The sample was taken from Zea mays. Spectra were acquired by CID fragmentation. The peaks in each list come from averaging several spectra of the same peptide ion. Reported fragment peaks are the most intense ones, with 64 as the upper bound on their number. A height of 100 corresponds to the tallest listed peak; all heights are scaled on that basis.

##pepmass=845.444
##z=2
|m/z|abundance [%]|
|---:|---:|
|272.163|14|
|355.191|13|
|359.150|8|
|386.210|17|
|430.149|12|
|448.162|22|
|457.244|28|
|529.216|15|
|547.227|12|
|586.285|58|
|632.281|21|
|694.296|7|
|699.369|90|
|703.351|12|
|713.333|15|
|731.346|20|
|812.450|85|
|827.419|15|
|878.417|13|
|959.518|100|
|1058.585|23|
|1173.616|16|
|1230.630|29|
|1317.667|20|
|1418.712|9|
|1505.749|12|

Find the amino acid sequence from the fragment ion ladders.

A neutral mass of 1688.873 Da follows from the precursor at m/z 845.444 with charge 2+.

Take water plus a proton (19.018) as the start and read the y series from the C-terminus:
y(n) 386.210: +367.192 = residues not identified by this step
y(n) 457.244: +71.034 = A
y(n) 586.285: +129.041 = E
y(n) 699.369: +113.084 = L/I
y(n) 812.450: +113.081 = L/I
y(n) 959.518: +147.068 = F
y(n) 1058.585: +99.067 = V
y(n) 1173.616: +115.031 = D
y(n) 1230.630: +57.014 = G
y(n) 1317.667: +87.037 = S
y(n) 1505.749: +188.082 = possibly S + T
From the final y ion to the full peptide (MH+): 184.13 = possibly A + L/I

b series, reading in from the N-terminus, initial value a proton (1.007):
b(n) 632.281: +631.274 = residues not identified by this step
b(n) 731.346: +99.065 = V
b(n) 878.417: +147.071 = F
b(n) 1418.712: +540.295 = residues not identified by this step
Beyond the last b ion, up to the whole peptide (MH+, less water): 253.16 = possibly P + R

Across the two ladders, b 1418.712 to the complement of y 386.210: 114.03 = N

From these steps alone: {184.13}{188.082}SGDVFLLEAN{253.16}. Leu and Ile weigh the same, so both are written L.

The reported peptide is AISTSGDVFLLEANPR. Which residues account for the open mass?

- AI: calculated 184.121, observed 184.13
- ST: calculated 188.080, observed 188.082
- PR: calculated 253.154, observed 253.16
Whole peptide: calculated 1688.873 Da, measured 1688.873.

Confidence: 0.99
Fragment matches: 355.191 [b4-H2O], 359.150 [internal SGDV], 386.210 [y3], 457.244 [y4], 586.285 [y5], 632.281 [b7], 699.369 [y6], 703.351 [a8], 713.333 [b8-H2O], 731.346 [b8], 812.450 [y7], 878.417 [b9], 959.518 [y8], 1058.585 [y9], 1173.616 [y10], 1230.630 [y11], 1317.667 [y12], 1418.712 [b14], 1505.749 [y14]